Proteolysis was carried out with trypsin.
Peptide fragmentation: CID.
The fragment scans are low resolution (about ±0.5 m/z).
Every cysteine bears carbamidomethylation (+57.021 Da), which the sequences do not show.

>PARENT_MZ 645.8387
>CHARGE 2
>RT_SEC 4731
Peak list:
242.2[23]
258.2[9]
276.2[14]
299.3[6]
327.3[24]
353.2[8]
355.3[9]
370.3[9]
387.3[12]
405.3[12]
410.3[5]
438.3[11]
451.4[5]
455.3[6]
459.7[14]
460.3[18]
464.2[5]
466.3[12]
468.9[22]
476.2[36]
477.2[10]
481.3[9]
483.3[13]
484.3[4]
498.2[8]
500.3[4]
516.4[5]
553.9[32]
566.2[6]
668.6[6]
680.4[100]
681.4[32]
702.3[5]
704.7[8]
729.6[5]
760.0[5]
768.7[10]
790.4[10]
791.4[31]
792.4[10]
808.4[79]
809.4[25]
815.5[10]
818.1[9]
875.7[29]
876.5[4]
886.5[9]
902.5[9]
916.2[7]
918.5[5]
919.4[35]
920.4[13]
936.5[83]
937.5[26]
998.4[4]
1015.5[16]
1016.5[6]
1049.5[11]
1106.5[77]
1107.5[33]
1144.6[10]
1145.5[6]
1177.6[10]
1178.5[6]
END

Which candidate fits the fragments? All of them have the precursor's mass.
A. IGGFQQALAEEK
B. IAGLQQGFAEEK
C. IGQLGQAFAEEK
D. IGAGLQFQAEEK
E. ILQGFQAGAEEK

The answer is B, IAGLQQGFAEEK.

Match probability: 99%
Fragment ions: 680.4 y6, 936.5 y8, 808.4 y7, 1106.5 y10, 476.2 y4, 919.4 y8-NH3, 1107.5 y10 isotope, 681.4 y6 isotope, 553.9 y10^2+, 791.4 y7-NH3, 937.5 y8 isotope, 809.4 y7 isotope, 327.3 a4, 242.2 b3, 468.9 y8^2+, 1015.5 b10, 276.2 y2, 920.4 y8-NH3 isotope, 483.3 b5, 466.3 b5-NH3, 387.3 y3-H2O, 405.3 y3, 1049.5 y9, 1177.6 y11, 790.4 y7-H2O, 1144.6 b11, 815.5 b8, 477.2 y4 isotope, 792.4 y7-NH3 isotope, 355.3 b4, 886.5 b9, 258.2 y2-H2O, 1145.5 b11 isotope, 1016.5 b10 isotope, 455.3 a5, 668.6 b7, 1178.5 y11 isotope, 918.5 y8-H2O, 516.4 y9-H2O^2+, 484.3 b5 isotope, 998.4 b10-NH3